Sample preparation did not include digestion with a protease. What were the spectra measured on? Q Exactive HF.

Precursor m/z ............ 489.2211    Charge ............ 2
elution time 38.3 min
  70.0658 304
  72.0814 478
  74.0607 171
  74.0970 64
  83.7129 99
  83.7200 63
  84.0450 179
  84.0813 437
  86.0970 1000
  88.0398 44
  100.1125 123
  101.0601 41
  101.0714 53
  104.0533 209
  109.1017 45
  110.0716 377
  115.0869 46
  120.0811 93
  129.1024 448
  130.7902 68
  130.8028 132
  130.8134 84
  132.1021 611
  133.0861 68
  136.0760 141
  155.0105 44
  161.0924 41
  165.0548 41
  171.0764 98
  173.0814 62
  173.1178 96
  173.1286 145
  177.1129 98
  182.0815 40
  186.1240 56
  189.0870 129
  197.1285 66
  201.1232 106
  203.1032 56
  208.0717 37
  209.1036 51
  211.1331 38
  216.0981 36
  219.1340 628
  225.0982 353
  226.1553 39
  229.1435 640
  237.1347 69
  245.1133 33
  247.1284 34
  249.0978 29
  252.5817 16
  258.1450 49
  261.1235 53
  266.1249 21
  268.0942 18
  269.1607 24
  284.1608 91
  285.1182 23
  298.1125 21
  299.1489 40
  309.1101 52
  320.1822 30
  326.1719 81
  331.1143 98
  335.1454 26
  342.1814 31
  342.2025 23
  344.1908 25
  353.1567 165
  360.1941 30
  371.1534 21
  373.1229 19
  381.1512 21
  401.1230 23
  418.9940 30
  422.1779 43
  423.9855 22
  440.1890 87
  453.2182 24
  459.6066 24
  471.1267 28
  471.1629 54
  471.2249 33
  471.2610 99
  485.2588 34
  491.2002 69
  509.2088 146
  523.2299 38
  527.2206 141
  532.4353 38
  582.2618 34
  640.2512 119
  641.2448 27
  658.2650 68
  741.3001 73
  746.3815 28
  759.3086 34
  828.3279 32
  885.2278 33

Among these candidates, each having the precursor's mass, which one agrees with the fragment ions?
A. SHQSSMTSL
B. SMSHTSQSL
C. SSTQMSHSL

Answer: A, SHQSSMTSL. The number of matched b and y ions is 9 for A, 3 for B and 3 for C.

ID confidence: 99%
Fragment ions:
74.0607	imm. T
84.0450	imm. Q-NH3
86.0970	imm. L/I
101.0714	imm. Q
104.0533	imm. M
110.0716	imm. H
132.1021	y1
201.1232	y2-H2O
219.1340	y2
225.0982	b2
320.1822	y3
335.1454	b3-H2O
353.1567	b3
371.1534	b7-H2O++
422.1779	b4-H2O
440.1890	b4
509.2088	b5-H2O
527.2206	b5
640.2512	b6-H2O
658.2650	b6
741.3001	b7-H2O
759.3086	b7
828.3279	b8-H2O